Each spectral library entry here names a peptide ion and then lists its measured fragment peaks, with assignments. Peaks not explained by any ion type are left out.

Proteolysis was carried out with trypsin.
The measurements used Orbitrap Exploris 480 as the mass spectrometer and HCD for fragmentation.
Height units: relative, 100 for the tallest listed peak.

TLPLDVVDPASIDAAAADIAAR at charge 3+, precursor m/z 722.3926
(175.120,12) y1
(187.146,36) a2
(215.139,16) b2
(316.152,15) internal SID
(326.173,22) internal PLD
(425.245,25) internal PLDV
(430.278,18) y4
(484.243,22) internal PASID
(545.308,35) y5
(616.346,61) y6
(639.340,62) internal PLDVVD
(687.382,100) y7
(758.423,66) y8
(829.457,33) y9
(853.470,18) b8
(944.495,60) y10
(1057.570,13) y11
Certainty: 99%

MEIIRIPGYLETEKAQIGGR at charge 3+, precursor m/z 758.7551
(102.056,14) immonium E
(104.053,15) immonium M
(136.076,27) immonium Y
(175.120,10) y1
(233.097,18) a2
(261.093,35) b2
(289.164,23) y3
(365.224,24) y7 2+
(374.179,11) b3
(402.249,23) y4
(480.269,25) y9 2+
(530.312,32) y5
(537.297,17) b9 2+
(544.791,11) y10 2+
(601.344,100) y6
(729.443,55) y7
(752.752,24) precursor-H2O 3+
(756.449,24) b6
(764.407,10) b13-H2O 2+
(858.485,35) y8
(872.981,11) b15 2+
(873.476,13) b15 2+ 13C
(910.519,20) b8
(942.543,11) y17-NH3 2+
(959.531,44) y9
(1007.587,14) y18 2+
(1072.119,9) y19 2+
(1072.611,14) y19 2+ 13C
(1073.590,52) b9
(1088.594,31) y10
(1186.671,24) b10
(1315.720,22) b11
(1545.821,16) b13
Certainty: 99%